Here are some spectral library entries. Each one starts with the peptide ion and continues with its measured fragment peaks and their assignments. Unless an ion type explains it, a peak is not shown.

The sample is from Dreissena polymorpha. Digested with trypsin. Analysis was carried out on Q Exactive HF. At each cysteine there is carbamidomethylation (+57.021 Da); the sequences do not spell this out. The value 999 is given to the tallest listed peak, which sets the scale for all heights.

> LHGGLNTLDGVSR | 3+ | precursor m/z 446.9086
(110.072,226) (imm(H));
(158.092,72) (y1-NH3);
(175.119,268) (y1);
(195.087,36) (internal HG);
(198.087,27) (internal NT-H2O);
(216.097,25) (internal NT);
(223.155,41) (a2);
(245.124,185) (y2-NH3);
(251.149,311) (b2);
(262.151,173) (y2);
(272.124,30) (internal DGV);
(308.173,30) (b3);
(338.677,34) (b7-NH3^2+);
(347.185,41) (b7^2+);
(365.193,145) (b4);
(401.213,23) (y4-NH3);
(418.241,855) (y4);
(450.279,74) (a5);
(478.279,173) (b5);
(515.258,78) (y5-H2O);
(533.267,999) (y5);
(592.317,270) (b6);
(646.353,105) (y6);
(675.355,242) (b7-H2O);
(693.367,195) (b7)
Estimated probability: 0.99

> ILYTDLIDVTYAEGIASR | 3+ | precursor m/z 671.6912
(158.092,77) (y1-NH3);
(171.114,33) (internal GI);
(173.093,56) (internal AE-CO);
(173.128,65) (internal VT-CO);
(175.119,252) (y1);
(183.113,67) (internal VT-H2O);
(199.181,595) (a2);
(201.087,88) (internal AE);
(201.124,86) (internal VT);
(207.113,158) (internal YA-CO);
(217.081,36) (internal TD);
(227.175,448) (b2);
(229.118,129) (internal DL);
(235.108,90) (internal YA);
(237.123,209) (internal YT-CO);
(245.124,92) (y2-NH3);
(258.109,37) (internal AEG);
(262.151,189) (y2);
(265.118,321) (internal YT);
(277.154,34) (internal LY);
(316.159,142) (y3-NH3);
(330.166,161) (internal TDL);
(333.188,315) (y3);
(342.203,112) (internal DLI);
(362.134,71) (internal YTD-H2O);
(380.145,198) (internal YTD);
(390.238,36) (b3);
(443.252,111) (internal TDLI);
(446.271,159) (y4);
(493.230,192) (internal LYTD);
(503.294,956) (y5);
(578.319,79) (a5);
(588.302,130) (b5-H2O);
(606.314,285) (b5);
(614.325,105) (y6-H2O);
(632.336,741) (y6);
(685.362,62) (y7-H2O);
(691.401,62) (a6);
(701.387,75) (b6-H2O);
(703.374,999) (y7);
(719.395,261) (b6);
(832.490,152) (b7);
(866.437,653) (y8);
(947.513,135) (b8);
(967.485,445) (y9);
(1066.555,101) (y10);
(1181.583,197) (y11);
(1294.655,61) (y12)
Estimated probability: 0.99

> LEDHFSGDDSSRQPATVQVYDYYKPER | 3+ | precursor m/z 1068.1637
(225.098,136) (internal DH-CO);
(243.135,46) (b2);
(253.094,307) (internal DH);
(257.140,130) (internal HF-CO);
(285.134,173) (internal HF);
(382.138,75) (internal EDH);
(384.190,69) (y3-NH3);
(400.162,59) (internal DHF);
(401.214,295) (y3);
(467.226,442) (a4);
(495.218,525) (b4);
(529.310,118) (y4);
(614.294,397) (a5);
(642.288,482) (b5);
(673.788,64) (b12^2+);
(692.376,117) (y5);
(729.318,167) (b6);
(737.809,66) (b13^2+);
(786.346,47) (b7);
(821.864,66) (b15^2+);
(855.439,999) (y6);
(863.379,69) (b16-H2O^2+);
(872.380,208) (b16^2+);
(901.377,56) (b8);
(912.903,53) (b17-H2O^2+);
(913.417,48) (b17-NH3^2+);
(949.109,145) (y24^3+);
(970.469,272) (y7);
(985.943,192) (b18^2+);
(1016.393,184) (b9);
(1035.481,56) (b19^2+);
(1050.515,48) (y17^2+);
(1062.160,53) (precursor-H2O^3+);
(1062.501,125) (precursor-NH3^3+);
(1094.046,363) (y18^2+);
(1133.527,568) (y8);
(1151.563,245) (y19^2+);
(1232.605,266) (y9);
(1237.579,210) (y21^2+);
(1272.585,167) (y22-NH3^2+);
(1281.099,821) (y22^2+);
(1343.648,58) (y10-NH3);
(1346.110,51) (y23-NH3^2+);
(1354.634,577) (y23^2+);
(1360.650,300) (y10);
(1459.719,176) (y11);
(1474.616,56) (b13);
(1560.758,153) (y12);
(1728.852,165) (y14)
Estimated probability: 0.99

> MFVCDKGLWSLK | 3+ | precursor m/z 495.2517
(104.053,564) (imm(M));
(120.081,854) (imm(F));
(129.102,622) (y1-H2O);
(130.086,361) (y1-NH3);
(133.043,69) (imm(C(cam)));
(147.113,510) (y1);
(159.091,999) (imm(W));
(251.121,715) (a2);
(260.196,84) (y2);
(279.116,97) (b2);
(347.227,254) (y3);
(467.222,136) (b8-H2O^2+);
(553.784,325) (y9^2+);
(676.852,74) (y11^2+);
(703.410,233) (y6);
(831.506,95) (y7);
(946.538,116) (y8);
(1106.562,322) (y9)
Estimated probability: 0.99

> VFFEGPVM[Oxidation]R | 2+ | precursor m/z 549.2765
(84.045,117) (imm(E-H2O));
(102.055,35) (imm(E));
(104.053,91) (imm(M));
(120.081,999) (imm(F));
(158.093,25) (y1-NH3);
(175.119,225) (y1);
(219.149,486) (a2);
(247.144,188) (b2);
(454.278,40) (y4-CH4SO);
(511.298,299) (y5-CH4SO);
(575.296,228) (y5);
(640.342,175) (y6-CH4SO);
(704.337,109) (y6);
(787.409,434) (y7-CH4SO);
(851.414,133) (y7);
(934.480,24) (y8-CH4SO)
Estimated probability: 0.98